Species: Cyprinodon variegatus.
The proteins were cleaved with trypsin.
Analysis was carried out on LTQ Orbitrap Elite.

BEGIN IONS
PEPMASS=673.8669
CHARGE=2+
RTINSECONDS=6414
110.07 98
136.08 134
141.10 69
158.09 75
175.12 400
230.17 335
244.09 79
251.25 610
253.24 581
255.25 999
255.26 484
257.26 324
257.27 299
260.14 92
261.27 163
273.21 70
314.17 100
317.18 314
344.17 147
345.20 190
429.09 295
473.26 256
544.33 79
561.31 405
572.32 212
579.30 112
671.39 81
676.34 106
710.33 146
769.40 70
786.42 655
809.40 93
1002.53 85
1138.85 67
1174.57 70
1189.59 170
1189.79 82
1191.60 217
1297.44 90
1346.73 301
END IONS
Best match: [TMT6plex]-DQVVDVTWR 99%
Mods: a TMT 6/10/11-plex tag on the N-terminus | Chemical formula: C57[13C]4H96N15[15N]O18 | Explained intensity: 38% | Protein match: Peptide-N(4)-(N-acetyl-beta-glucosaminyl)asparagine amidase (A0A3Q2CPZ5) | Residues: 352-360 | Residues the ladder does not order: V6-W8
Matched peaks:
* 786.42 = b5
* 561.31 = y4
* 175.12 = y1
* 230.17 = cleaved tag
* 1346.73 = prec
* 473.26 = b2
* 572.32 = b3
* 345.20 = b1
* 344.17 = y2-NH3
* 676.34 = y5
* 314.17 = internal VVD
* 1002.53 = y8
* 671.39 = b4
* 544.33 = a3
* 158.09 = y1-NH3
* 769.40 = b5-NH3